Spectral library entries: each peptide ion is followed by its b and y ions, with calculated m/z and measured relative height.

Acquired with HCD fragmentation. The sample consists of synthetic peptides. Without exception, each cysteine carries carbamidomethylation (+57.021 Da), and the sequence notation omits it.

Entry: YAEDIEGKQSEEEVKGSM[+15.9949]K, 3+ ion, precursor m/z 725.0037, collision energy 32
(147.113, 7) <y1>
(235.108, 100) <b2>
(294.148, 7) <y2>
(333.186, 7) <y6++>
(364.150, 17) <b3>
(381.180, 5) <y3>
(397.707, 3) <y7++>
(438.202, 32) <y4>
(462.229, 5) <y8++>
(479.177, 35) <b4>
(517.743, 3) <b9++>
(561.259, 3) <b10++>
(566.297, 27) <y5>
(570.266, 7) <y10++>
(592.261, 8) <b5>
(625.780, 7) <b11++>
(634.295, 5) <y11++>
(665.365, 13) <y6>
(690.302, 4) <b12++>
(698.343, 13) <y12++>
(721.304, 5) <b6>
(726.854, 44) <y13++>
(754.823, 3) <b13++>
(778.325, 1) <b7>
(791.375, 51) <y14++>
(794.408, 12) <y7>
(847.917, 29) <y15++>
(896.915, 12) <b16++>
(905.430, 47) <y16++>
(906.420, 29) <b8>
(923.450, 13) <y8>
(969.952, 64) <y17++>
(1005.470, 35) <y18++>
(1034.479, 4) <b9>
(1052.493, 7) <y9>
(1121.511, 4) <b10>
(1139.525, 16) <y10>
(1250.554, 7) <b11>
(1267.583, 9) <y11>
(1452.700, 3) <y13>
(1607.707, 3) <b14>

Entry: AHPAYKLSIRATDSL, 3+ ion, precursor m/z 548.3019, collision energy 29
(110.071, 5) <imm. H>
(132.102, 10) <y1>
(209.103, 84) <b2>
(219.134, 5) <y2>
(377.193, 1) <b4>
(391.221, 1) <b7++>
(540.257, 3) <b5>
(552.325, 2) <y10++>
(633.856, 6) <y11++>
(662.347, 3) <y6>
(668.352, 2) <b6>
(669.375, 4) <y12++>
(712.886, 6) <b13++>
(717.901, 100) <y13++>
(756.402, 8) <b14++>
(775.431, 3) <y7>
(862.463, 15) <y8>
(975.547, 12) <y9>
(1103.642, 4) <y10>
(1266.705, 3) <y11>

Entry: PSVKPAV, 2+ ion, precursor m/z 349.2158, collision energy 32
(118.086, 10) <y1>
(185.092, 15) <b2>
(189.123, 8) <y2>
(255.158, 4) <b5++>
(284.160, 7) <b3>
(286.176, 100) <y3>
(290.676, 6) <b6++>
(412.255, 11) <b4>
(414.271, 26) <y4>
(513.340, 4) <y5>
(580.345, 2) <b6>
(600.372, 22) <y6>

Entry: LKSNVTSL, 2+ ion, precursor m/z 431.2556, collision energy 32
(132.102, 83) <y1>
(219.134, 100) <y2>
(242.186, 13) <b2>
(320.182, 6) <y3>
(322.192, 3) <b6++>
(329.218, 5) <b3>
(443.261, 11) <b4>
(542.330, 15) <b5>
(643.377, 9) <b6>
(730.409, 9) <b7>
(748.420, 10) <y7>

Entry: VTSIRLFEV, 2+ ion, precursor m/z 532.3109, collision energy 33
(118.086, 11) <y1>
(201.123, 18) <b2>
(247.129, 2) <y2>
(557.341, 6) <b5>
(663.382, 7) <y5>
(670.425, 5) <b6>
(776.466, 10) <y6>
(817.493, 12) <b7>
(863.499, 100) <y7>
(946.536, 22) <b8>
(964.546, 51) <y8>

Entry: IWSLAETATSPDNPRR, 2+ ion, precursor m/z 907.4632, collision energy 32
(175.119, 47) <y1>
(300.171, 38) <b2>
(387.203, 23) <b3>
(428.273, 15) <y3>
(542.316, 100) <y4>
(557.784, 24) <y10++>
(714.365, 14) <y13++>
(757.882, 23) <y14++>
(841.427, 16) <y7>
(850.921, 13) <y15++>
(1243.603, 15) <y11>
(1483.706, 12) <b14>
(1639.807, 15) <b15>

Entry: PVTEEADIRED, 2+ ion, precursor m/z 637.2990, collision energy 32
(134.045, 3) <y1>
(197.128, 38) <b2>
(263.087, 1) <y2>
(298.176, 14) <b3>
(419.188, 7) <y3>
(427.219, 5) <b4>
(532.273, 46) <y4>
(539.238, 3) <y9++>
(556.261, 4) <b5>
(570.780, 2) <b10++>
(627.298, 2) <b6>
(647.299, 8) <y5>
(718.337, 19) <y6>
(742.325, 5) <b7>
(847.379, 24) <y7>
(976.422, 20) <y8>
(1077.469, 100) <y9>
(1176.538, 17) <y10>

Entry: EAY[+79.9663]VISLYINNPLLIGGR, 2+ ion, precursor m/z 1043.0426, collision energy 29
(175.119, 8) <y1>
(289.162, 52) <y3>
(402.246, 28) <y4>
(444.117, 35) <b3>
(543.185, 38) <b4>
(725.467, 31) <y7>
(839.510, 12) <y8>
(953.553, 44) <y9>
(1066.637, 50) <y10>
(1229.700, 100) <y11>
(1342.784, 22) <y12>
(1429.816, 59) <y13>
(1542.900, 11) <y14>

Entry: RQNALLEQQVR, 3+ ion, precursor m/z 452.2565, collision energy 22
(175.119, 11) <y1>
(235.627, 26) <b4++>
(265.656, 4) <y4++>
(274.187, 10) <y2>
(285.167, 1) <b2>
(292.169, 16) <b5++>
(330.177, 5) <y5++>
(348.711, 8) <b6++>
(386.719, 17) <y6++>
(399.210, 18) <b3>
(402.246, 18) <y3>
(413.233, 5) <b7++>
(443.261, 2) <y7++>
(470.247, 76) <b4>
(477.262, 1) <b8++>
(530.305, 53) <y4>
(541.291, 2) <b9++>
(583.331, 100) <b5>
(659.347, 77) <y5>
(696.415, 33) <b6>
(772.431, 55) <y6>
(825.458, 7) <b7>
(885.515, 3) <y7>
(953.516, 1) <b8>

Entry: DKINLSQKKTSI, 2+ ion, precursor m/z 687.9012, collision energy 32
(132.102, 10) <y1>
(219.134, 26) <y2>
(244.129, 100) <b2>
(320.182, 19) <y3>
(357.213, 84) <b3>
(448.277, 45) <y4>
(471.256, 23) <b4>
(509.798, 19) <y9++>
(528.314, 48) <b9++>
(566.340, 52) <y10++>
(576.372, 32) <y5>
(578.838, 71) <b10++>
(584.340, 32) <b5>
(622.354, 68) <b11++>
(630.388, 52) <y11++>
(671.372, 10) <b6>
(704.430, 16) <y6>
(791.462, 74) <y7>
(799.431, 16) <b7>
(904.546, 32) <y8>
(927.526, 23) <b8>
(1018.589, 87) <y9>
(1055.621, 29) <b9>
(1131.673, 35) <y10>

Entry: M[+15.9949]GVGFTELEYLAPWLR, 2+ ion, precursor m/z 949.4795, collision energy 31
(175.119, 21) <y1>
(205.064, 49) <b2>
(288.203, 4) <y2>
(304.133, 62) <b3>
(361.154, 15) <b4>
(474.282, 3) <y3>
(508.222, 4) <b5>
(571.335, 100) <y4>
(642.372, 64) <y5>
(738.313, 3) <b7>
(755.456, 36) <y6>
(918.520, 60) <y7>
(1047.562, 55) <y8>
(1160.646, 48) <y9>
(1289.689, 35) <y10>
(1390.737, 60) <y11>
(1537.805, 14) <y12>
(1594.826, 38) <y13>